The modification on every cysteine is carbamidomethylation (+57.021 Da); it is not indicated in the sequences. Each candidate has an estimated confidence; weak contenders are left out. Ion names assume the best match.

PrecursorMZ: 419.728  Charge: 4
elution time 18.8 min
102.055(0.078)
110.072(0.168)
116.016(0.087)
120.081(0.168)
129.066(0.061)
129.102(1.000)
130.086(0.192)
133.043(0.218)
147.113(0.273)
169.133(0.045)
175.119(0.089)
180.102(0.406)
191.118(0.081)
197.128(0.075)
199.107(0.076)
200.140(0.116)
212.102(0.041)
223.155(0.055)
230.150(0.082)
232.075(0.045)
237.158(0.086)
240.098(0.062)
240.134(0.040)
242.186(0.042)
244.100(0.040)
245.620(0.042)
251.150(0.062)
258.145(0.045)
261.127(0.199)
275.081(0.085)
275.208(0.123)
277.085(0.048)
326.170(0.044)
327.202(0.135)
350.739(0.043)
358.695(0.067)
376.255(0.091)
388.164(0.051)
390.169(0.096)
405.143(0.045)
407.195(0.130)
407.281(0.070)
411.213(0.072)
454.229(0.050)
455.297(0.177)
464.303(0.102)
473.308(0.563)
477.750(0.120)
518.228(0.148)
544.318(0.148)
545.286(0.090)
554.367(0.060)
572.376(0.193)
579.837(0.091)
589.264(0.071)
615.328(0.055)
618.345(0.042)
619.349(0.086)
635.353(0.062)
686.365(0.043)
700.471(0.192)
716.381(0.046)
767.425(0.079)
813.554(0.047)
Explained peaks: y1 = 147.113, y2 = 275.208, y3 = 376.255, y4 = 473.308, y4(2+) = 237.158, y5 = 572.376, y6 = 700.471, y6(2+) = 350.739, y7 = 813.554, y7(2+) = 407.281, y8(2+) = 464.303, y9(2+) = 544.318, y10(2+) = 579.837, b2 = 261.127, b3 = 390.169, b4 = 518.228, b5 = 589.264, y1-18 = 129.102, y1-17 = 130.086, y4-18 = 455.297, y5-18 = 554.367, y11-17(2+) = 635.353, b2-64 = 197.128, b3-64 = 326.170, b4-64 = 454.229, internal PT = 199.107, internal TK = 230.150, internal AC = 232.075, internal IK = 242.186, internal CN = 275.081, internal M[Oxidation]E = 277.085, internal PTK = 327.202, internal CNI = 388.164, internal M[Oxidation]EQ = 405.143, imm(E) = 102.055, imm(C(cam)) = 133.043
Candidates, best first:
* LM[Oxidation]EQACNIKVPTKK (almost certain)
Monoisotopic mass: 1674.8797 Da | Bond coverage: 12 of 13 | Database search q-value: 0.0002 | Taxon: Homo sapiens | Order not fixed by the main ion series: L1-M2

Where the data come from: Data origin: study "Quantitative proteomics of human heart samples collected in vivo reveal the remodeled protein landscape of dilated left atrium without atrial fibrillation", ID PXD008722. The sample comes from Homo sapiens. Sample conditions: material: right atrium biopsy; clinical group: mitral valve regurgitation; fraction: 1. Enzyme used for proteolysis: trypsin. The mass spectrometer used was Q Exactive, with HCD as the fragmentation method.